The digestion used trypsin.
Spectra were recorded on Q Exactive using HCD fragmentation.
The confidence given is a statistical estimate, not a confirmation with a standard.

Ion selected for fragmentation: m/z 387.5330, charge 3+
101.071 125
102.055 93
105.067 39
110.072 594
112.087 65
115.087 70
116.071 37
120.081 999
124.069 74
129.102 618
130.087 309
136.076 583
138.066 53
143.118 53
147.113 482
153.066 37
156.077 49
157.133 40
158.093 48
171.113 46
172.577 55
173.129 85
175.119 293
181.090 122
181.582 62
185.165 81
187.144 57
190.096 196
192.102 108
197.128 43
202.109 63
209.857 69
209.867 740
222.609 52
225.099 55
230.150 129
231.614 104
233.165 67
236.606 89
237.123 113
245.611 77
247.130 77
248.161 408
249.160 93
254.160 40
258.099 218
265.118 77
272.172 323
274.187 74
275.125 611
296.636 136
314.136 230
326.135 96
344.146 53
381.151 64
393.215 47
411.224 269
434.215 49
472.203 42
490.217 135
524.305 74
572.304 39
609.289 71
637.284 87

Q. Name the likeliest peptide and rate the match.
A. HHSQFIYTK
How sure: 0.99

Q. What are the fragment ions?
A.
ion	m/z
immonium Q	101.071
immonium H	110.072
y_2-NH3^2+	116.071
immonium F	120.081
y_1-H2O	129.102
y_1-NH3	130.087
immonium Y	136.076
b_2^2+	138.066
y_1	147.113
b_3-H2O^2+	172.577
b_3^2+	181.582
internal HS	225.099
y_2-H2O	230.150
b_4-H2O^2+	236.606
internal YT-CO	237.123
b_4^2+	245.611
a_2	247.130
y_2	248.161
internal YT	265.118
b_2	275.125
b_3-H2O	344.146
y_3-H2O	393.215
y_3	411.224
b_4-H2O	472.203
b_4	490.217
y_4	524.305
a_5	609.289
b_5	637.284

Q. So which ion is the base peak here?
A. m/z 120.081 represents immonium F, namely the immonium ion of phenylalanine.